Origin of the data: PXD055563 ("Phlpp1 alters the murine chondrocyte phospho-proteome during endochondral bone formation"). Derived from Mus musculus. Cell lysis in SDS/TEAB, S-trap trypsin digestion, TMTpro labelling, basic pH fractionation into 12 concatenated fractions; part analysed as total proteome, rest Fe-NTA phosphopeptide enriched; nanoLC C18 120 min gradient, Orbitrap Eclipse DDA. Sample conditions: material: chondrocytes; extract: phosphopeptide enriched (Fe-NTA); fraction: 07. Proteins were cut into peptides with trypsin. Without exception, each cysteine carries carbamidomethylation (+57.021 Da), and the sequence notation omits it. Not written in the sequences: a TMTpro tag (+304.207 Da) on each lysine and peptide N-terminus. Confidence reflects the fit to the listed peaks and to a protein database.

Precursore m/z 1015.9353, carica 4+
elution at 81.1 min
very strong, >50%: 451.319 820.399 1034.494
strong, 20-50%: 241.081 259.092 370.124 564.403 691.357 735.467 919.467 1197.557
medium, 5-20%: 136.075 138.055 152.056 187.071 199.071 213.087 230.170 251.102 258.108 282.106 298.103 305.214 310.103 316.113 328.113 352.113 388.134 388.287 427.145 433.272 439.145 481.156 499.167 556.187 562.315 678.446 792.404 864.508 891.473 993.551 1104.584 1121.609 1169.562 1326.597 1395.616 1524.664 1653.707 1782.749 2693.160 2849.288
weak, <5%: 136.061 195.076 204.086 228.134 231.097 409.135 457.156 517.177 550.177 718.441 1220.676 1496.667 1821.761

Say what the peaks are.
136.075 imm(Y) | 187.071 internal-EG | 228.134 internal-VQ | 231.097 internal-EE-CO | 241.081 internal-EE-H2O | 258.108 internal-QE | 259.092 internal-EE | 298.103 internal-EEG-H2O | 305.214 tag ion | 316.113 internal-EEG | 370.124 internal-EEE-H2O | 388.134 internal-EEE | 433.272 b1 | 451.319 y1 | 517.177 internal-EEEE | 562.315 b2 | 564.403 y2 | 678.446 y3 | 691.357 b3 | 718.441 y4-NH3 | 735.467 y4 | 792.404 a4 | 820.399 b4 | 864.508 y5 | 891.473 a5 | 919.467 b5 | 993.551 y6 | 1034.494 b6 | 1104.584 y7-NH3 | 1121.609 y7 | 1169.562 a7 | 1197.557 b7 | 1220.676 y8 | 1326.597 b8 | 1395.616 b9-H3PO4 | 1524.664 b10-H3PO4 | 1653.707 b11-H3PO4 | 1782.749 b12-H3PO4

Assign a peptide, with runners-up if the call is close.
1. QEEEVDYES[Phospho]EEEGEEEEEEEVQEEGNIK 99%